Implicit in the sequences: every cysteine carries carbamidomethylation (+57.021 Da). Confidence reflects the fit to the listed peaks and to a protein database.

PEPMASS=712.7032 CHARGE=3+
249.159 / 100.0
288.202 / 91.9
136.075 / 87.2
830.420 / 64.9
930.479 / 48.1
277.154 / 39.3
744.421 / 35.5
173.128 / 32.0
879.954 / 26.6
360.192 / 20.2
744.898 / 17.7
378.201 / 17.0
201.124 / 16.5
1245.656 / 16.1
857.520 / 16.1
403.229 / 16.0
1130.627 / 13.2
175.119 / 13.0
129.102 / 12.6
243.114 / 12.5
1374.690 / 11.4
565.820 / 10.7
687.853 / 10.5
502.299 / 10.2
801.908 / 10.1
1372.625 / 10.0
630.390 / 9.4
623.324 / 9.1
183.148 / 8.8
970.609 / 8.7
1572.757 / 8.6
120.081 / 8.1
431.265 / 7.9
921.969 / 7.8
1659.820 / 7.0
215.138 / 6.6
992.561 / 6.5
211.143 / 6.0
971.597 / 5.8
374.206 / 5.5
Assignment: YLTVGDLEDCLLNKVDLR (prob. 99%)
Elemental formula: C93H154N24O31S
Mass error: -2.6 ppm
Intensity explained: 82%
Cleavages seen: 14 of 17
Observed mass: 2135.088 Da
Order not shown by the fragments: Y1-L2, D6-L7, L12-N13
Marked peaks:
249.159 / 100.0 = a2+
288.202 / 91.9 = y2+
136.075 / 87.2 = Y immonium
830.420 / 64.9 = y14++
930.479 / 48.1 = y16++
277.154 / 39.3 = b2+
744.421 / 35.5 = ?
173.128 / 32.0 = int. TV-CO
879.954 / 26.6 = y15++
360.192 / 20.2 = b3-H2O+
744.898 / 17.7 = ?
378.201 / 17.0 = b3+
201.124 / 16.5 = int. TV
1245.656 / 16.1 = y10+
857.520 / 16.1 = y7+
403.229 / 16.0 = y3+
1130.627 / 13.2 = y9+
175.119 / 13.0 = y1+
129.102 / 12.6 = ?
243.114 / 12.5 = ?
1374.690 / 11.4 = y11+
565.820 / 10.7 = y9++
687.853 / 10.5 = y11++
502.299 / 10.2 = y4+
801.908 / 10.1 = y13++
1372.625 / 10.0 = ?
630.390 / 9.4 = y5+
623.324 / 9.1 = ?
183.148 / 8.8 = ?
970.609 / 8.7 = y8+
1572.757 / 8.6 = ?
120.081 / 8.1 = ?
431.265 / 7.9 = ?
921.969 / 7.8 = y16-NH3++
1659.820 / 7.0 = y14+
215.138 / 6.6 = int. LT
992.561 / 6.5 = ?
211.143 / 6.0 = ?
971.597 / 5.8 = ?
374.206 / 5.5 = ?

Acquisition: Sample conditions: run type: standard. Precursor fragmentation: HCD. These are synthetic peptides, not a digest.